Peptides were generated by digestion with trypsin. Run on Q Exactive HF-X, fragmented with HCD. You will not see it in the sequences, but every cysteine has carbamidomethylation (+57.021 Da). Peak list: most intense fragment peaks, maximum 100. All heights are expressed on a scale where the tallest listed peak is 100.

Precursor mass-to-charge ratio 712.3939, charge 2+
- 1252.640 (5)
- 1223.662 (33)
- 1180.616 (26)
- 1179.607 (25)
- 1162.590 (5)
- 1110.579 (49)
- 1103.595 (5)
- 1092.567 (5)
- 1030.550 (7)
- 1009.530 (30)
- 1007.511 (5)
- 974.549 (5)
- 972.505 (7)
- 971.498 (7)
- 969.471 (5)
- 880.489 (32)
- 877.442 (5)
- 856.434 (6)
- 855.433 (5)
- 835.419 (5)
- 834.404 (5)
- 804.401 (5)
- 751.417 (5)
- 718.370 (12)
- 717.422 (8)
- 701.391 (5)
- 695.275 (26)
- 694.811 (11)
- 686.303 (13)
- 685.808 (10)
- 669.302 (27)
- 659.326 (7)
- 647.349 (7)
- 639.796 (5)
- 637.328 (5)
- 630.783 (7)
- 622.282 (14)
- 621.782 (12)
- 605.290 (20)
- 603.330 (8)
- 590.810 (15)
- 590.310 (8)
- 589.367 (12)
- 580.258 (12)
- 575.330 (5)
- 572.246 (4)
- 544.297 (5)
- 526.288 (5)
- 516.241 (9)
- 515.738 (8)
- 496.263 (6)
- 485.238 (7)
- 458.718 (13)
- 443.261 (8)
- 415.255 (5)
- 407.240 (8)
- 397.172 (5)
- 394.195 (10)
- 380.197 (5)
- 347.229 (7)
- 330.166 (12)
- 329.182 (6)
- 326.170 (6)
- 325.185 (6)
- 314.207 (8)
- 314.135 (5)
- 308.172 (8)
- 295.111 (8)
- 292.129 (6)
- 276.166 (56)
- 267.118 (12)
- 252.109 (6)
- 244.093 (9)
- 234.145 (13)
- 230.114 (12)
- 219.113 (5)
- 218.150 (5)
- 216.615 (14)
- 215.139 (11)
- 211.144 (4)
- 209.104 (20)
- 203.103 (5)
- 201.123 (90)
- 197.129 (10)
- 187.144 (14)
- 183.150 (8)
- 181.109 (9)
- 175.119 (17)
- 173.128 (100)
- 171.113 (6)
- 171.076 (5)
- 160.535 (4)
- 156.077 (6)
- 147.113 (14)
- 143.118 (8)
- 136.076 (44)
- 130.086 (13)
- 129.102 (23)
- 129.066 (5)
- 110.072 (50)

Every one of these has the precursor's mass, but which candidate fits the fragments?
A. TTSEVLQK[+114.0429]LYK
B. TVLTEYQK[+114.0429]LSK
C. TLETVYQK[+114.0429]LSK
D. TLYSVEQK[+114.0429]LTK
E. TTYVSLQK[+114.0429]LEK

Selected: B, TVLTEYQK[+114.0429]LSK.

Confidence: 0.99
Peak identities: 129.10 y1-H2O; 130.09 y1-NH3; 136.08 imm(Y); 147.11 y1; 173.13 a2; 201.12 b2; 234.15 y2; 314.21 b3; 347.23 y3; 415.26 b4; 443.26 internal-K[+114.0429]LS; 496.26 y7-H2O 2+; 526.29 b5-H2O; 544.30 b5; 589.37 y4; 603.33 y9-H2O 2+; 647.35 internal-YQK[+114.0429]L; 717.42 y5; 835.42 b7; 880.49 y6; 1009.53 y7; 1092.57 y8-H2O; 1110.58 y8; 1223.66 y9
Further peaks fit a co-eluting peptide: HAVVHDQENETQYIPLNHLGSDQAK, charge 4, m/z 711.60; its peaks: 209.10 b2; 218.15 y2; 308.17 b3; 407.24 b4; 605.29 y6; 659.33 b6; 718.37 y7; 855.43 y8; 969.47 y9; 1179.61 y11